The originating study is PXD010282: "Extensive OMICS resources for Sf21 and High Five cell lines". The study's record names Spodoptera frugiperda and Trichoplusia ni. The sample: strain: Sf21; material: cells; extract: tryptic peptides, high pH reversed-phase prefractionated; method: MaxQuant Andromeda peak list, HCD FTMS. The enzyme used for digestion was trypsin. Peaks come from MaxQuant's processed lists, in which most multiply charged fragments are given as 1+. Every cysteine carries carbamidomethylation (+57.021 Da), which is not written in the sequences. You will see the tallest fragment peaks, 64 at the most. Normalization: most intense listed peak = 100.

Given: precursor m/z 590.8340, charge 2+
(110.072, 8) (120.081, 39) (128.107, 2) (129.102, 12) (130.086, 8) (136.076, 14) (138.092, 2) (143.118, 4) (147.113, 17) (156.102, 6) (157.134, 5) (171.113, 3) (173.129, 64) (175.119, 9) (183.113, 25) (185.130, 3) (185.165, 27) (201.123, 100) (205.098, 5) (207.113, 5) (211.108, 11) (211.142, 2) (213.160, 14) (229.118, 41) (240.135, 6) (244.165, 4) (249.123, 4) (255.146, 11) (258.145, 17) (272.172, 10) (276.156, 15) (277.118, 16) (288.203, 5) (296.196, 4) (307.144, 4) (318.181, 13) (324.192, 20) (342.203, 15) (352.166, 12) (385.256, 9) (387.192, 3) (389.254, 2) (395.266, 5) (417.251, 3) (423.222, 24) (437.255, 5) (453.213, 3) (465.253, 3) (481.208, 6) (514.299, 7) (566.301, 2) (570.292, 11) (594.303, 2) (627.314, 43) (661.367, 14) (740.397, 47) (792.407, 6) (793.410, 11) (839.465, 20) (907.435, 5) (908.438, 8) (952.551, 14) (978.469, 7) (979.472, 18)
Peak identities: imm F at 120.08, y1-H2O+ at 129.10, y1-NH3+ at 130.09, IG-CO internal at 143.12, y1+ at 147.11, IG internal at 171.11, VL-CO internal at 185.17, a2+ at 201.12, GF internal at 205.10, b2-H2O+ at 211.11, VL internal at 213.16, b2+ at 229.12, FE-CO internal at 249.12, y2-H2O+ at 258.15, y2+ at 276.16, FE internal at 277.12, IGF internal at 318.18, b3-H2O+ at 324.19, b3+ at 342.20, GFF internal at 352.17, VIGF internal at 417.25, y3+ at 423.22, IGFF internal at 465.25, GFFE internal at 481.21, y4+ at 570.29, y5+ at 627.31, y6+ at 740.40, y7+ at 839.47, y8+ at 952.55
Best hit: EVLVIGFFEK
Posterior probability: 0.99
Close rivals: none close
Modifications: none
Formula: C58H89N11O15
Precursor mass error: -0.4 ppm
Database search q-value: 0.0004
Neutral mass: 1179.653 Da
Specificity: one end was not made by the enzyme